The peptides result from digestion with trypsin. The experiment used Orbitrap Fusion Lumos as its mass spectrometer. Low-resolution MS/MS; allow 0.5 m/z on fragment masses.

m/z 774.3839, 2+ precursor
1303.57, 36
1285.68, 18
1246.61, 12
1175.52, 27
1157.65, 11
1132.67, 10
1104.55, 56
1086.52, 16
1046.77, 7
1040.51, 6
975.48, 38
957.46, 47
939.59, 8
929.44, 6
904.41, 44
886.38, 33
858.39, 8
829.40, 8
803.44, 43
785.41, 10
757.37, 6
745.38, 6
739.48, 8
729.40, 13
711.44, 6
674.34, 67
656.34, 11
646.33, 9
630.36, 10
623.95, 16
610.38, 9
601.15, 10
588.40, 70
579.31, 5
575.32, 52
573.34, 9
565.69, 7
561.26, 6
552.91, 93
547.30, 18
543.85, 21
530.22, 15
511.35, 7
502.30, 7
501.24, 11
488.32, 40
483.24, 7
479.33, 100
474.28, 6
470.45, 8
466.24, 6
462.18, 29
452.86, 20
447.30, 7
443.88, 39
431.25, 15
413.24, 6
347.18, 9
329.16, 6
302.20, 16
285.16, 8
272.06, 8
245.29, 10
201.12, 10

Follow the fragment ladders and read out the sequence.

Given a precursor m/z of 774.3839 and a charge of 2+, the neutral mass equals 1546.753 Da.

y fragments, read from the C-terminus, starting with one water and one proton (19.018):
y2 245.29: +226.27 = maybe E + P, or L/I + L/I; order not shown
y3 302.20: +56.91 = G
y ion 573.34: +271.14 = maybe D + R; order not shown
y ion 745.38: +172.04 = maybe A + T, or D + G; order not shown
Last y ion to whole peptide (MH+): 802.38 = an unassigned stretch

b ions in order from the N-terminus, measured from a proton (1.007):
b ion 347.18: +346.17 = maybe C(+57.02) + W; order not shown
b ion 462.18: +115.00 = D
b ion 575.32: +113.14 = L/I
b ion 674.34: +99.02 = V
b ion 803.44: +129.10 = E
b ion 904.41: +100.97 = T
b ion 975.48: +71.07 = A
b ion 1104.55: +129.07 = E
b ion 1175.52: +70.97 = A
b ion 1246.61: +71.09 = A
b ion 1303.57: +56.96 = G
(MH+ - H2O) less the final b ion: 226.18 = maybe E + P, or L/I + L/I; order not shown

What the steps support is <346.17>DLVETAEAAG<226.27>; they leave the rest open. Mass does not tell L from I, so L stands for either.

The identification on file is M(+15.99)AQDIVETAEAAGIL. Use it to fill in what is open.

- M(+15.99)AQ: calculated 346.131, observed 346.17
- IL: calculated 226.168, observed 226.27
Peptide mass: 1546.755 Da (calculated).

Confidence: 99%
Matched peaks:
201.12,b2-H2O
245.29,y2
285.16,y3-NH3
302.20,y3
329.16,b3-H2O
347.18,b3
462.18,b4
547.30,a5
573.34,y6
575.32,b5
646.33,a6
656.34,b6-H2O
674.34,b6
745.38,y8
785.41,b7-H2O
803.44,b7
886.38,b8-H2O
904.41,b8
957.46,b9-H2O
975.48,b9
1086.52,y11 or b10-H2O
1104.55,b10
1175.52,b11
1246.61,b12
1285.68,b13-H2O
1303.57,b13